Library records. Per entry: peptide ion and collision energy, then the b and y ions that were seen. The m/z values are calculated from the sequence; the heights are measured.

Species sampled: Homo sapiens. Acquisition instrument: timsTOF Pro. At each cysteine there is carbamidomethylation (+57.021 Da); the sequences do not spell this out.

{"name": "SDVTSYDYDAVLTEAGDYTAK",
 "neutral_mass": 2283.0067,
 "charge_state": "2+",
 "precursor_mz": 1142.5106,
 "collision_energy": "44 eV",
 "data": {"597.288": [30.4, "y5"], "653.278": [46.1, "b6"], "654.309": [50.0, "y6"], "725.346": [83.3, "y7"], "768.305": [51.0, "b7"], "854.389": [78.4, "y8"], "931.368": [100.0, "b8"], "955.437": [64.7, "y9"], "1117.432": [26.5, "b10"], "1238.626": [57.9, "y12"], "1353.653": [50.0, "y13"]}}

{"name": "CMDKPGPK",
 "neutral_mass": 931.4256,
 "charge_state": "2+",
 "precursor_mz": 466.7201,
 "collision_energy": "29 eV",
 "data": {"301.187": [81.3, "y3"], "398.240": [100.0, "y4"], "526.335": [77.1, "y5"], "641.362": [93.2, "y6"], "689.275": [98.3, "b6"], "772.402": [41.5, "y7"]}}

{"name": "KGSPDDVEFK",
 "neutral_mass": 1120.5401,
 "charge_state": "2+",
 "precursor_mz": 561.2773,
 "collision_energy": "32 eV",
 "data": {"294.181": [82.4, "y2"], "423.224": [100.0, "y3"], "522.292": [63.0, "y4"], "699.331": [84.9, "b7"], "828.373": [73.1, "b8"], "849.399": [89.9, "y7"], "936.431": [42.0, "y8"], "975.442": [76.5, "b9"]}}

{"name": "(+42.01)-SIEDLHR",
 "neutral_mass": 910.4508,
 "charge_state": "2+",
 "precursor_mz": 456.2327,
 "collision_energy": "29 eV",
 "data": {"425.262": [47.2, "y3"], "540.289": [49.2, "y4"], "600.288": [25.6, "b5"], "669.331": [100.0, "y5"], "782.416": [16.2, "y6"]}}

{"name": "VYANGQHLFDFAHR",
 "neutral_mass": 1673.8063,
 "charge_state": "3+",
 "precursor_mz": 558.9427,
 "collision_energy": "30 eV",
 "data": {"263.139": [8.6, "b2"], "312.178": [9.7, "y2"], "323.159": [11.2, "y5++"], "383.215": [14.3, "y3"], "448.219": [7.4, "b4"], "521.765": [27.2, "y8++"], "530.283": [9.4, "y4"], "614.305": [22.3, "y10++"], "633.299": [10.2, "b6"], "645.310": [28.2, "y5"], "671.326": [24.5, "y11++"], "706.845": [100.0, "y12++"], "788.376": [31.4, "y13++"], "792.379": [39.0, "y6"], "883.442": [6.0, "b8"], "905.463": [46.4, "y7"], "1030.510": [5.8, "b9"], "1042.522": [19.5, "y8"], "1170.580": [4.7, "y9"], "1227.602": [9.3, "y10"], "1341.645": [5.4, "y11"]}}

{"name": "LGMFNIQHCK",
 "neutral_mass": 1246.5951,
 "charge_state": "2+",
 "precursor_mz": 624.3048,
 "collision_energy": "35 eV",
 "data": {"302.153": [12.6, "b3"], "307.143": [38.7, "y2"], "444.202": [79.1, "y3"], "449.222": [6.3, "b4"], "563.265": [22.3, "b5"], "572.261": [53.9, "y4"], "676.349": [9.3, "b6"], "685.345": [60.7, "y5"], "799.388": [100.0, "y6"], "804.407": [3.6, "b7"], "941.466": [5.5, "b8"], "946.456": [81.6, "y7"], "1077.497": [23.4, "y8"], "1101.497": [3.5, "b9"], "1134.518": [23.8, "y9"]}}

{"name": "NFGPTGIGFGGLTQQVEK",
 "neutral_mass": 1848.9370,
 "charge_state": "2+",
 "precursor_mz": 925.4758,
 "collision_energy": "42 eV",
 "data": {"262.119": [88.9, "b2"], "375.224": [100.0, "y3"], "503.282": [25.9, "y4"], "631.341": [72.6, "y5"], "687.346": [47.4, "b7"], "732.389": [46.7, "y6"], "744.367": [83.7, "b8"], "845.473": [27.4, "y7"], "891.436": [30.4, "b9"], "902.494": [63.7, "y8"], "959.516": [30.4, "y9"], "1163.605": [50.4, "y11"], "1219.611": [47.4, "b13"]}}